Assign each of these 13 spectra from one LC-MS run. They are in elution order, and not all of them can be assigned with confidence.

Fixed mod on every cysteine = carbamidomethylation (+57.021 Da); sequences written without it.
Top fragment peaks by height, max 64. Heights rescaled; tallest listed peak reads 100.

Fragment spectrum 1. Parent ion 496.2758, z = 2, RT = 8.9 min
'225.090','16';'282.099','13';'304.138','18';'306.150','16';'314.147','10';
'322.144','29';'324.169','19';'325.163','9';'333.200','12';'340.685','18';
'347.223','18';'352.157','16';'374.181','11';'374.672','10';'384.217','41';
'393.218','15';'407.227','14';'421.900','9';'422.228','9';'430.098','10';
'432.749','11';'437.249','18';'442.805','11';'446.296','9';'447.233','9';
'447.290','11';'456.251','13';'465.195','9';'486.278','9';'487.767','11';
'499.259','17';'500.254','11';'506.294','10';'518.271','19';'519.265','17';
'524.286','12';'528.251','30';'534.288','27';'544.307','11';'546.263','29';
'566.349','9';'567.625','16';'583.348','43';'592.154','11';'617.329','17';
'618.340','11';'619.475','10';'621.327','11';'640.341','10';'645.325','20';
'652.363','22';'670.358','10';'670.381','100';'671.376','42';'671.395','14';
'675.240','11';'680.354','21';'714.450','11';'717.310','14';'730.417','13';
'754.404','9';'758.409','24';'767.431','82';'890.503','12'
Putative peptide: [Glu->pyro-Glu]-EIPSHVLSK
Match confidence: 0.70
Alternative assignments: n/a
Observed mass: 990.537 Da
Marked peaks: y6 (670.381) | y7 (767.431) | y5 (583.348) | y7++ (384.217) | b5-H2O (528.251) | b5 (546.263) | internal-PSH (322.144) | b7 (758.409) | y6-H2O (652.363) | b6 (645.325) | internal-PSH-H2O (304.138) | y3 (347.223) | a6 (617.329) | a7 (730.417) | parent-NH3++ (487.767) | internal-PSHVLS (621.327) | y4 (446.296)

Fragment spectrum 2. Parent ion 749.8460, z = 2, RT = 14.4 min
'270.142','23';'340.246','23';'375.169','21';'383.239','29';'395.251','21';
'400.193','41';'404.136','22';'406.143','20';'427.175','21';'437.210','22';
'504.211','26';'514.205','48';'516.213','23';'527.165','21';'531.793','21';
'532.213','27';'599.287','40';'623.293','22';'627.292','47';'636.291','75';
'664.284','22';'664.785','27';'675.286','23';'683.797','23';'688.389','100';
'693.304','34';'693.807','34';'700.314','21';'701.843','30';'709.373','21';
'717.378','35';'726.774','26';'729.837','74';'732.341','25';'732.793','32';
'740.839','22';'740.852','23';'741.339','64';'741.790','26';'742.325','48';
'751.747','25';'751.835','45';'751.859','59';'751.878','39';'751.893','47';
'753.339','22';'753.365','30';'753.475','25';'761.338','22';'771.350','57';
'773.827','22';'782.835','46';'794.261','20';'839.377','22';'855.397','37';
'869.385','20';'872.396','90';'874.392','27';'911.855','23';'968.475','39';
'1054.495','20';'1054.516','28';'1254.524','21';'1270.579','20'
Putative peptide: IDESS[Dehydrated]LTGESDHVK
Match confidence: 0.65
Alternative assignments: n/a
Observed mass: 1497.677 Da
Marked peaks: y8 (872.396) | parent-NH3++ (741.339) | y7 (771.350) | b5 (514.205) | b6 (627.292) | y9-NH3 (968.475) | y8-NH3 (855.397) | y13++ iso1 (693.807) | y13++ (693.304) | y7-H2O (753.365) | y3 (383.239) | y10 (1054.516) | internal-SS[Dehydrated]L (270.142) | parent-H2O++ (740.852) | b4-H2O (427.175) | y12 (1270.579)

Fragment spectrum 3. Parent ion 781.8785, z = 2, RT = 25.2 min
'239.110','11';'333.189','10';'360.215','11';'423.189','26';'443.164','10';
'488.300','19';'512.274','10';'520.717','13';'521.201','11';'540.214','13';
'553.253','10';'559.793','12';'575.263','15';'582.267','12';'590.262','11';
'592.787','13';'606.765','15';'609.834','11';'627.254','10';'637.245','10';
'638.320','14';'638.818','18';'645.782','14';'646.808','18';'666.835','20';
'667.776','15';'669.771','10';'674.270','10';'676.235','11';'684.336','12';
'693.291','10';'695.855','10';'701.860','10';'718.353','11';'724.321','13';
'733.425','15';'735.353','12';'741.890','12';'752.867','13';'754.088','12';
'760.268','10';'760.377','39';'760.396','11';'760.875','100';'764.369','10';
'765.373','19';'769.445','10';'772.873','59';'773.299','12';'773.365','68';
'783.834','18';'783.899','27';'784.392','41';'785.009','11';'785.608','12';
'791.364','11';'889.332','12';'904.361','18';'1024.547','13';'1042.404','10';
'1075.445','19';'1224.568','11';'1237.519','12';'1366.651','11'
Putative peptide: ETGNHYAMK[Carbamyl]ILDK
Match confidence: 0.40
Alternative assignments: n/a
Observed mass: 1561.742 Da
Marked peaks: parent-NH3++ (773.365) | parent-H2O++ (772.873) | y11++ (666.835) | y4 (488.300) | b9 (1075.445) | y10++ iso1 (638.818) | b8 (904.361) | y10++ (638.320) | y8 (1024.547) | b7 (773.299) | b5-H2O (521.201)

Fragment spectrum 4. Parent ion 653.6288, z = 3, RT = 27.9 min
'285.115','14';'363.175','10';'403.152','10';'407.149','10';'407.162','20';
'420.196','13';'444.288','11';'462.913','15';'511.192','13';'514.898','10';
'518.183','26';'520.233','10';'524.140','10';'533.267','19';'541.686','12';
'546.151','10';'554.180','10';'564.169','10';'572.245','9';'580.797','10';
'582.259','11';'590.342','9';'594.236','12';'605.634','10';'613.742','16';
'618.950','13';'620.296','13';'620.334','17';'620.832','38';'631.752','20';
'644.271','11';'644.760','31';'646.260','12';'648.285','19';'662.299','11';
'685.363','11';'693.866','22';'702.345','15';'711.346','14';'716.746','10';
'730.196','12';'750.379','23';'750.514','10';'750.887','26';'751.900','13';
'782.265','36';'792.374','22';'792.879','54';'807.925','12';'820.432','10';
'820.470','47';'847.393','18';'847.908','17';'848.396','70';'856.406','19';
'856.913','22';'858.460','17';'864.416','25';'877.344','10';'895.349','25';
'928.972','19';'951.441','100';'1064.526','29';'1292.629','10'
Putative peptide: SCQYQDLLSNCDSLKK
Match confidence: 0.99
Alternative assignments: n/a
Precursor error: -11.6 ppm
Bond coverage: 8 of 15
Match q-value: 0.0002
Observed mass: 1957.865 Da
Termini: one end was not made by the enzyme
Marked peaks: y8 (951.441) | b6 (782.265) | y9 (1064.526) | y7 (864.416) | b7 (895.349) | y13++ (792.374) | y14++ iso1 (856.913) | y14++ (856.406) | y7-NH3 (847.393) | y10-NH3++ (580.797) | internal-YQD (407.149) | internal-YQDL (520.233) | y11 (1292.629) | b7-H2O (877.344) | y5 (590.342)

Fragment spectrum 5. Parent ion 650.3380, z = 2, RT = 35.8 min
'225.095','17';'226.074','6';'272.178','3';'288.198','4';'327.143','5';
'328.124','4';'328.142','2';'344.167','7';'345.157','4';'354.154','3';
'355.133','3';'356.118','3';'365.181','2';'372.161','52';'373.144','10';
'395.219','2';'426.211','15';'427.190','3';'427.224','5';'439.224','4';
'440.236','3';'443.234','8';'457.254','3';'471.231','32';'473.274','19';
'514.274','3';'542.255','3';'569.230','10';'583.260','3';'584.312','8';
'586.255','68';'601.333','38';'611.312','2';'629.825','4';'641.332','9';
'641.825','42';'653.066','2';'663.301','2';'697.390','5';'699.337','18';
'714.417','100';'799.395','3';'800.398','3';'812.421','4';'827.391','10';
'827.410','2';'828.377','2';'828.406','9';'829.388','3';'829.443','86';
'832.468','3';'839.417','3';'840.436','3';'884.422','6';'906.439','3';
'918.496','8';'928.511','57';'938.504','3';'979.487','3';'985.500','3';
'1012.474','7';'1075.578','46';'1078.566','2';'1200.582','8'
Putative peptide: unidentified
Observed mass: 1298.661 Da

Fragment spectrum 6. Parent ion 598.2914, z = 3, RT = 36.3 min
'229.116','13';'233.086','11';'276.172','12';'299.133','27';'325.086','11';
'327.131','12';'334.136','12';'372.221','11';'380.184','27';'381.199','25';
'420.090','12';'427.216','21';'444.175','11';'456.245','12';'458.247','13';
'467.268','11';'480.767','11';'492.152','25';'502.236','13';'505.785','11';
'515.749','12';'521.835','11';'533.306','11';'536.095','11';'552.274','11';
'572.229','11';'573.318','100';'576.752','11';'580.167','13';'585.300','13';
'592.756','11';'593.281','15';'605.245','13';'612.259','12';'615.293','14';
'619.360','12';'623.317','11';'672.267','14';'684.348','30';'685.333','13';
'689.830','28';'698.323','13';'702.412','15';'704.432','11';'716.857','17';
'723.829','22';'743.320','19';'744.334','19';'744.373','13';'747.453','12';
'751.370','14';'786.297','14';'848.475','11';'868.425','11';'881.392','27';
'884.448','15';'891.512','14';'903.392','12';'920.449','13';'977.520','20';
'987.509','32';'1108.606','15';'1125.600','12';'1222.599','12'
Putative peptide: [Glu->pyro-Glu]-EAGSVENFEFKPELSK
Match confidence: 0.35
Alternative assignments: n/a
Observed mass: 1791.852 Da
Marked peaks: y5 (573.318) | y11++ (684.348) | a4 (299.133) | b13++ (723.829) | y8 (977.520) | b4 (327.131) | y7 (848.475)

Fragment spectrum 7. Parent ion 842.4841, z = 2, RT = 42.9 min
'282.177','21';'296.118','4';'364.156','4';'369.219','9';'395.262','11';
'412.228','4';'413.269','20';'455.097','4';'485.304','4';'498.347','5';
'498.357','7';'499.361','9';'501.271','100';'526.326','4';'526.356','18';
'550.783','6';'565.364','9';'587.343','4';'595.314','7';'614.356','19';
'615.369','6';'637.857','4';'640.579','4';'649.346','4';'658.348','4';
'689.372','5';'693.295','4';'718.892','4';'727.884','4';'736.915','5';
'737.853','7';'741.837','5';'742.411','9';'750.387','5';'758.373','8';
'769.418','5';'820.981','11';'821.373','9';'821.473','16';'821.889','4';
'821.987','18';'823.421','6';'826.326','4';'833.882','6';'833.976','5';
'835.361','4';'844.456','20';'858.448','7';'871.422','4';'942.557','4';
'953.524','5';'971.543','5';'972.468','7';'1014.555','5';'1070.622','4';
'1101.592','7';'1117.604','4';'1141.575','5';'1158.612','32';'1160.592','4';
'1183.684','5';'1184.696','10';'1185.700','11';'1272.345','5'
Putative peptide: LVSLIGSK[Carbamyl]TQIPTQR
Match confidence: 0.90
Alternative assignments: n/a
Precursor error: -8.5 ppm
Bond coverage: 7 of 14
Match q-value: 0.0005
Observed mass: 1682.954 Da
Marked peaks: y4 (501.271) | y10 (1158.612) | b3-H2O (282.177) | b4 (413.269) | y5 (614.356) | b5 (526.356) | b4-H2O (395.262) | b6-H2O (565.364) | y6 (742.411) | a5 (498.357) | y9 (1101.592) | y10-NH3 (1141.575) | b11 (1183.684) | parent-NH3++ (833.976) | y8 (1014.555) | b10 (1070.622) | y13-NH3++ (727.884) | b9 (942.557)

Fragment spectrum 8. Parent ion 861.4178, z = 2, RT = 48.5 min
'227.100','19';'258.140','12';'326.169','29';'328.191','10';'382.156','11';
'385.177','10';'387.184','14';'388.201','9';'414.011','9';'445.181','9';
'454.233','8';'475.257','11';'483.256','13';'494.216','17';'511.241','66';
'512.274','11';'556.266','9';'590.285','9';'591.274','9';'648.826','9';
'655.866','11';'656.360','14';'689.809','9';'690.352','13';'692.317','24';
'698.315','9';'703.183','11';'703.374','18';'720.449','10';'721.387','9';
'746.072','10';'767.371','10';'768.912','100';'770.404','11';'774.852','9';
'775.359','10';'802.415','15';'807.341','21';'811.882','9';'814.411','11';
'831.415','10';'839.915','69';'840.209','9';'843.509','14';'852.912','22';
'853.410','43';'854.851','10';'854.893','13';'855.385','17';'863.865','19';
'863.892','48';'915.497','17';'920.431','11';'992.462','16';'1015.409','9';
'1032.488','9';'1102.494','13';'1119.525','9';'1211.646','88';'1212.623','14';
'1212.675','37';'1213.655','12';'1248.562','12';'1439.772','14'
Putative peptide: VGK[Carbamyl]FQQAIDTWEEK
Match confidence: 0.30
Alternative assignments: n/a
Observed mass: 1720.821 Da
Marked peaks: parent-NH3++ iso1 (853.410) | y5 (692.317) | parent-NH3++ (852.912) | y6 (807.341) | b8 (915.497) | b7 (802.415) | y3-H2O (387.184) | y9-NH3 (1102.494) | y2-H2O (258.140) | b4 (475.257) | y7 (920.431) | b3 (328.191) | y13++ (811.882) | y4 (591.274) | y9 (1119.525)

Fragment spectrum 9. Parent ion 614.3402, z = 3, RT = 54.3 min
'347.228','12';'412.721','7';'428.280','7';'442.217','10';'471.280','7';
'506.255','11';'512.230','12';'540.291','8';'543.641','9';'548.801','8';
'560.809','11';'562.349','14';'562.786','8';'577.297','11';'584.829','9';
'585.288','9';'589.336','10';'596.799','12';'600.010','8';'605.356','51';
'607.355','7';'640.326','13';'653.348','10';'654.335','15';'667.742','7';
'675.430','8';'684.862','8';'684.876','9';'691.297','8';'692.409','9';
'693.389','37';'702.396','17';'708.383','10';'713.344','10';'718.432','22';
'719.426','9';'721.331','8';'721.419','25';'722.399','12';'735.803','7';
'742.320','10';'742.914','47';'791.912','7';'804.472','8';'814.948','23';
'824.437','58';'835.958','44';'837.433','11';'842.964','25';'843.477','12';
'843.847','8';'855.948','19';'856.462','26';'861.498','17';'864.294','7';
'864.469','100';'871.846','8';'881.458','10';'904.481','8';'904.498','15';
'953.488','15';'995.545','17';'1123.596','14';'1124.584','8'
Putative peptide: LGWVRPDLGELSK[Carbamyl]VTK
Match confidence: 0.70
Alternative assignments: LGWVRPDLGELSKVTK[Carbamyl] - 0.15
Observed mass: 1839.999 Da
Marked peaks for the first candidate: y15++ (864.469) | b7 (824.437) | y5 (605.356) | y13++ (742.914) | y14++ (835.958) | y12++ (693.389) | y6 (718.432) | y15-NH3++ (855.948) | y8 (904.498) | b10 (1123.596) | y3 (347.228) | internal-PDLGE (512.230) | b12-H2O++ (653.348) | y12-NH3++ (684.876) | b7++ (412.721)

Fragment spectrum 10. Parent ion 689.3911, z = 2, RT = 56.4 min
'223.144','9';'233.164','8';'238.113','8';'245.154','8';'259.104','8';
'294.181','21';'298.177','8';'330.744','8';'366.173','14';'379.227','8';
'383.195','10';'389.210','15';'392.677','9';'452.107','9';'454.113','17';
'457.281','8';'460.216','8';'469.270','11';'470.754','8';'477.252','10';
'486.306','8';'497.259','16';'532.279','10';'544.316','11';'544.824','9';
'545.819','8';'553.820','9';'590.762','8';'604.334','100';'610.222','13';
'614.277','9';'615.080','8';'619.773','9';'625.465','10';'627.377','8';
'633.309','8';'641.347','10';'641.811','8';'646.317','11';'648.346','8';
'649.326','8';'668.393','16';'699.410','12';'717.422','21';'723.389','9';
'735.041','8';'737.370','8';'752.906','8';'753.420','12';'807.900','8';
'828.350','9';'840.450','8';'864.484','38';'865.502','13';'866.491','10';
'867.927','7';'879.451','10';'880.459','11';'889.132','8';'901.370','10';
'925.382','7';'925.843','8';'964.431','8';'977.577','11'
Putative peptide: K[Carbamyl]TQIFLPVNFK
Match confidence: 0.90
Alternative assignments: n/a
Precursor error: -10.1 ppm
Bond coverage: 5 of 10
Observed mass: 1376.768 Da
Marked peaks: y5 (604.334) | y7 (864.484) | y6 (717.422) | y2 (294.181) | b4-NH3 (497.259) | y8 (977.577) | b3-H2O (383.195) | a2 (245.154)

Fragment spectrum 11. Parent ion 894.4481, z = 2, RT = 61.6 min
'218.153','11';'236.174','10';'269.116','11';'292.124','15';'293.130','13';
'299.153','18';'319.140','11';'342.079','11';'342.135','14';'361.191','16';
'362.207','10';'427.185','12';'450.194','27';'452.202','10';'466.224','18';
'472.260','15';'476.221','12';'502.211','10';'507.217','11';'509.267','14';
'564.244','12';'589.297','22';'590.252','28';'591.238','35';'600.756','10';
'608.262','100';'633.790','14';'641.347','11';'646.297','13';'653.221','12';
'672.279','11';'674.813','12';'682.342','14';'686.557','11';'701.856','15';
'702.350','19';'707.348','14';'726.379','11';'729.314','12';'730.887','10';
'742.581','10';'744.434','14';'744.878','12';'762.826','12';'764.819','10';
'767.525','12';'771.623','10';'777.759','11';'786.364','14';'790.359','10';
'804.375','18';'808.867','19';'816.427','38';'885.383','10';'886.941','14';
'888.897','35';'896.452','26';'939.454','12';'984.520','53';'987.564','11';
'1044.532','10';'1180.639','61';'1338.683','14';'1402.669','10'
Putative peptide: SAYQGTPVPANILDWR
Match confidence: 0.90
Alternative assignments: n/a
Precursor error: -10.4 ppm
Bond coverage: 8 of 15
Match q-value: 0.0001
Observed mass: 1786.882 Da
Termini: one end was not made by the enzyme
Marked peaks: b6 (608.262) | y10 (1180.639) | y8 (984.520) | y6 (816.427) | b6-NH3 (591.238) | b6-H2O (590.252) | b4 (450.194) | y4 (589.297) | b8 (804.375) | y2 (361.191) | b8-H2O (786.364) | y12 (1338.683) | y3 (476.221) | y11++ (641.347) | b5 (507.217)

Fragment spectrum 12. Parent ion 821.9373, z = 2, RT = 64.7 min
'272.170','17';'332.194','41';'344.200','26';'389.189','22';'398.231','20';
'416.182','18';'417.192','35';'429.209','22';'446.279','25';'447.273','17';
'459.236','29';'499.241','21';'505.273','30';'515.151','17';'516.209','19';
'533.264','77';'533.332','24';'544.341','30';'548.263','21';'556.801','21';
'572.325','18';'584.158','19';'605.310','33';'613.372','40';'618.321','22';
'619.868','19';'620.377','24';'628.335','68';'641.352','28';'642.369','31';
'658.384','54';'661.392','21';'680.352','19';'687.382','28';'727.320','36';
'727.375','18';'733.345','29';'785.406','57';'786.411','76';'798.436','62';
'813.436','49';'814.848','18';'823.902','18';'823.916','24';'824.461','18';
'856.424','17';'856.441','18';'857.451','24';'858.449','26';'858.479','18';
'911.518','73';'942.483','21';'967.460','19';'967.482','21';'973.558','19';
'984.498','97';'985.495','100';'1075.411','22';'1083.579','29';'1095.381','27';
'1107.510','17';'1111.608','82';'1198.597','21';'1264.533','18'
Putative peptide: LAFLN[Deamidated]VQAAEEALPR
Match confidence: 0.60
Alternative assignments: LAFLNVQ[Deamidated]AAEEALPR - 0.35
Observed mass: 1641.860 Da
Marked peaks for the first candidate: y9 iso1 (985.495) | y9 (984.498) | y7 (785.406) | parent-NH3++ (813.436) | b3 (332.194) | y10 (1083.579) | b6-H2O (641.352) | y9-NH3 (967.482) | y11 (1198.597) | y8 (856.441) | b8 (858.479) | y2 (272.170)

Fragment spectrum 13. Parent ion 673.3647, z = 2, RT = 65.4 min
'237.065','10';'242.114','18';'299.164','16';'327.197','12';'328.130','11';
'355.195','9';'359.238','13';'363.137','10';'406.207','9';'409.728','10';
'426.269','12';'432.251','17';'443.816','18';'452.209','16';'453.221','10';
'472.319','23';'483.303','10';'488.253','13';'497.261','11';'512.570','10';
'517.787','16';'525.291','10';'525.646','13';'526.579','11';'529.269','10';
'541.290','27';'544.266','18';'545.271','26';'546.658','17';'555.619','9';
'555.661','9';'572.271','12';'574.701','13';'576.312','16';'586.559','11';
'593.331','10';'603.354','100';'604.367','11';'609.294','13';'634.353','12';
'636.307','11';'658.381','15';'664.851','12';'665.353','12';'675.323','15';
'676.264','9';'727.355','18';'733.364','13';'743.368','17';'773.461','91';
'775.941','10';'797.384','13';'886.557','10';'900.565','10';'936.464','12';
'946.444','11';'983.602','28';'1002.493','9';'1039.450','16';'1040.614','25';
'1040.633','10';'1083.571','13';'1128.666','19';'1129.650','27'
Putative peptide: MSSGPLVAMILAR
Match confidence: 0.99
Alternative assignments: n/a
Precursor error: -8.1 ppm
Bond coverage: 7 of 12
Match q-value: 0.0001
Observed mass: 1344.715 Da
Termini: one end was not made by the enzyme
Marked peaks: y5 (603.354) | y7 (773.461) | y9 (983.602) | y4 (472.319) | internal-SGP (242.114) | b8 (743.368) | y3 (359.238) | parent-NH3++ iso1 (665.353) | parent-NH3++ (664.851) | y10 (1040.633) | b4 (363.137) | y8 (886.557) | internal-SGPL (355.195)

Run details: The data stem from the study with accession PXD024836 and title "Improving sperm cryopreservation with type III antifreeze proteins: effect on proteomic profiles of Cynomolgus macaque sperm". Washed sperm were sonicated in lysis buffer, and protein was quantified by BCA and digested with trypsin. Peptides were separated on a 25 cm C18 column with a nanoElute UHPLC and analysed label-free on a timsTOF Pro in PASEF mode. Sample conditions: organism: Macaca fascicularis; material: sperm. Peptides were produced with trypsin as the protease. The instrument was timsTOF Pro.